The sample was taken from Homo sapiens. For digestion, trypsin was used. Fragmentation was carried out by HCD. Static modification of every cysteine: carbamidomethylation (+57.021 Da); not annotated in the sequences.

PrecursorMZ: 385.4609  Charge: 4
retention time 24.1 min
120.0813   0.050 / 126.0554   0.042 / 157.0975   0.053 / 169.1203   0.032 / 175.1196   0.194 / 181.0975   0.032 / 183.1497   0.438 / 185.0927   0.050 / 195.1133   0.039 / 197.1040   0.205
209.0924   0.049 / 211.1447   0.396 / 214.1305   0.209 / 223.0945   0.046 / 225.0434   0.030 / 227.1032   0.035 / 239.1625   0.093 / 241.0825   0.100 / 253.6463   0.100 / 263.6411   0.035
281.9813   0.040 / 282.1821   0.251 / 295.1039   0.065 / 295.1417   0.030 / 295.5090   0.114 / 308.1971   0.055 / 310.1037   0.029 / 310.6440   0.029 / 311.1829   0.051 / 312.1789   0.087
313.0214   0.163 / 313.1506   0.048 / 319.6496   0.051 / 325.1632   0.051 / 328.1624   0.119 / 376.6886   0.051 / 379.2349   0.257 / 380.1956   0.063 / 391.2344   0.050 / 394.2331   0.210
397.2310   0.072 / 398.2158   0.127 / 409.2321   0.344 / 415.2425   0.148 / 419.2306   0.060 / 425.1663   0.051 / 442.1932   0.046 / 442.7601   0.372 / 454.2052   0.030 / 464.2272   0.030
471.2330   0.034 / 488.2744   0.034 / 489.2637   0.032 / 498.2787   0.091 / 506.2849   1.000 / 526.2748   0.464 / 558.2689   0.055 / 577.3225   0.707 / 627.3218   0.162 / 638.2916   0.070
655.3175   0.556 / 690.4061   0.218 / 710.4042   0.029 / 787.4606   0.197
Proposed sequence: GRPSQEPPLAPPHR (prob. 99%)
Molecular formula: C67H107N23O19
Theoretical neutral mass: 1537.8114 Da
Bonds covered: 12 of 13
Source protein: Lysine-specific demethylase 9 (RSBN1, Q5VWQ0)
Location: 101-114
Species: Homo sapiens
Observed mass: 1537.814 Da
Annotated peaks: y4 506.2849, y5 577.3225, b6 655.3175, b5 526.2748, int(PL-CO) 183.1497, int(PL) 211.1447, y8²⁺ 442.7601, y3 409.2321, int(PPLA) 379.2349, int(PLA) 282.1821, y6 690.4061, y7²⁺ 394.2331, b2 214.1305, b2-NH3 197.1040, y7 787.4606, y1 175.1196, a6 627.3218, b4 398.2158, b6²⁺ 328.1624, y8³⁺ 295.5090, y4²⁺ 253.6463, y9-H2O²⁺ 498.2787, y2 312.1789, b6-NH3 638.2916, int(PPL) 308.1971, int(PS-CO) 157.0975, b6-NH3²⁺ 319.6496, b7²⁺ 376.6886, b3 311.1829, int(PS) 185.0927, int(EP-H2O) 209.0924, int(PSQ) 313.1506, int(PSQE) 442.1932, int(PP) 195.1133, b5²⁺ 263.6411, int(EP) 227.1032, y4-H2O 488.2744, y4-NH3 489.2637, int(PSQ-H2O) 295.1417